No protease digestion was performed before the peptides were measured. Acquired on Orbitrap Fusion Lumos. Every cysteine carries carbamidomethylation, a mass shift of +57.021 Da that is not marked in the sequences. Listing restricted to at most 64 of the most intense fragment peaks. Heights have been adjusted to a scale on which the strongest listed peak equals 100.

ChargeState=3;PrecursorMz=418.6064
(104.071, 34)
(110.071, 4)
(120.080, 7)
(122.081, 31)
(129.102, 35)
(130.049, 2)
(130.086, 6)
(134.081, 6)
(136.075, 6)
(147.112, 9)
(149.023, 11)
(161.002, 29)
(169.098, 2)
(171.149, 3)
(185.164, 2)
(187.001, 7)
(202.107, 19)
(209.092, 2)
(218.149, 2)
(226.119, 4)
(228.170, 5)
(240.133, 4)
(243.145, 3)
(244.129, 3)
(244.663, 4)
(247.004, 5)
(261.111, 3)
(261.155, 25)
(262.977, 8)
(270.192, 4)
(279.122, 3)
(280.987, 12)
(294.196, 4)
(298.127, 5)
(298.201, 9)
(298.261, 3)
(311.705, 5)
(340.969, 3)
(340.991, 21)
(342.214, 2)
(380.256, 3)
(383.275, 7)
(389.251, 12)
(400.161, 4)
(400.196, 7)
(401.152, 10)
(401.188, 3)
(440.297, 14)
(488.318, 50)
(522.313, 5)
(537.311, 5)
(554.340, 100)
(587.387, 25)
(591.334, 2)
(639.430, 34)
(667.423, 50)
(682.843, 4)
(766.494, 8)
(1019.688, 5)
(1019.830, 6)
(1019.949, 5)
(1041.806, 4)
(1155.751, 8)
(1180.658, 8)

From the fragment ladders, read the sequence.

Precursor: m/z 418.6064; charge: 3+; neutral mass: 1252.797 Da.

y series, read from the C-terminus, beginning at water plus a proton (19.018):
y1 147.112: +128.094 = K
y2 261.155: +114.043 = N
y3 389.251: +128.096 = K
y4 488.318: +99.067 = V
y5 587.387: +99.069 = V
Remainder from the last y ion to MH+: 666.42 = a gap that this step does not resolve

Reading the b ions from the N-terminus, with a proton (1.007) as the start:
b2 270.192: +269.185 = a mass that would fit L/I + R
b3 383.275: +113.083 = L/I
b4 440.297: +57.022 = G
b5 554.340: +114.043 = N
b6 667.423: +113.083 = L/I
b7 766.494: +99.071 = V

These singly charged ions give only part of the sequence: {269.185}LGNLVVKNK. L is written for L/I.

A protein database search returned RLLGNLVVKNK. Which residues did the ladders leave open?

- RL: calculated 269.185, observed 269.185
Peptide mass: 1252.798 Da (calculated).

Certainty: firm
Peaks accounted for: {"147.112": "y_1", "261.155": "y_2", "389.251": "y_3", "488.318": "y_4", "244.663": "y_4(2+)", "587.387": "y_5", "294.196": "y_5(2+)", "270.192": "b_2", "383.275": "b_3", "440.297": "b_4", "554.340": "b_5", "667.423": "b_6", "766.494": "b_7", "129.102": "y_1-H2O", "130.086": "y_1-NH3", "243.145": "y_2-H2O", "244.129": "y_2-NH3", "537.311": "b_5-NH3", "639.430": "a_6", "228.170": "internal-VK", "342.214": "internal-VKN"}